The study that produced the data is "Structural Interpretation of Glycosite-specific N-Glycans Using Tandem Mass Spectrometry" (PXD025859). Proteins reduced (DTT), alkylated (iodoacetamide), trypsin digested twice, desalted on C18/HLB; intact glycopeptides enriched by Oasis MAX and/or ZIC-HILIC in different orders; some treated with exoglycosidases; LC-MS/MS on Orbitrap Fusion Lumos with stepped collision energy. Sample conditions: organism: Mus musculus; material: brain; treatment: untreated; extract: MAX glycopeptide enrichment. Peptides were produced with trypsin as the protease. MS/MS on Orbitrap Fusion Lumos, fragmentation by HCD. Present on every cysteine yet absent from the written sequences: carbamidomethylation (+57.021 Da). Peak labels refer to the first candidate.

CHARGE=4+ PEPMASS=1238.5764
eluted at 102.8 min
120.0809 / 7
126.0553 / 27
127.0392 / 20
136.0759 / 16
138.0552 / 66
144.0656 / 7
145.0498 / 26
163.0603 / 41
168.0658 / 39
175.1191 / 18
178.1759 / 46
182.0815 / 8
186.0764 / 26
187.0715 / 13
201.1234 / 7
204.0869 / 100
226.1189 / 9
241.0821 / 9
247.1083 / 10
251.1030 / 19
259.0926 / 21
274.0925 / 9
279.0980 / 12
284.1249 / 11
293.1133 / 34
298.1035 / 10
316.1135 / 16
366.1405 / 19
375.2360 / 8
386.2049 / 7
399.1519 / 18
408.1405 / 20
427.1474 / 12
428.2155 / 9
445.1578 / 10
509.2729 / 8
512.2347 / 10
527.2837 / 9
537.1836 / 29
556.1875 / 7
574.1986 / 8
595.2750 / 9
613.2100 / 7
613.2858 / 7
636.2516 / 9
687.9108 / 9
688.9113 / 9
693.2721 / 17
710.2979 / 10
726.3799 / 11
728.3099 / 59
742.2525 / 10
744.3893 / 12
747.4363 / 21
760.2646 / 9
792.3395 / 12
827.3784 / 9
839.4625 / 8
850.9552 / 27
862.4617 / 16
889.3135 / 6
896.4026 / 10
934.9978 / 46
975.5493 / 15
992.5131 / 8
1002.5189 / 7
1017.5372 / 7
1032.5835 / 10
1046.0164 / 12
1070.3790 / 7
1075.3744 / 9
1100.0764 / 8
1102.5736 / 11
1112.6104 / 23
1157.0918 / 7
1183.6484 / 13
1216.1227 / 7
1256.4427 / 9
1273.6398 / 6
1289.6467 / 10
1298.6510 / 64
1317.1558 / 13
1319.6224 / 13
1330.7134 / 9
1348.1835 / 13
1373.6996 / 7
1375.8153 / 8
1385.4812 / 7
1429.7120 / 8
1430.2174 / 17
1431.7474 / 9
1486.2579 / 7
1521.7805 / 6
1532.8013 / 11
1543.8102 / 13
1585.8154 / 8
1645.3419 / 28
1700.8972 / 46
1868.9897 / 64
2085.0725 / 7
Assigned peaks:
  120.0809 imm(F)
  138.0552 HexNAc fragment oxonium
  144.0656 HexNAc fragment oxonium
  168.0658 HexNAc-2H2O oxonium
  175.1191 y1
  186.0764 HexNAc-H2O oxonium
  204.0869 HexNAc oxonium
  366.1405 HexHexNAc oxonium
  1002.5189 y17++
  1032.5835 y9
  1046.0164 y18++
  1102.5736 y19++
  1216.1227 y21++
  1273.6398 y22++
  1317.1558 y23++
  1373.6996 y24++
  1543.8102 Y0++
  1645.3419 Y1++
Rank 1: LLNLSDNLLSTLEENTFHSVNTLETLR with an N-glycan of about 1865 Da, composition not settled
Confidence: good
Observed mass: 4950.276 Da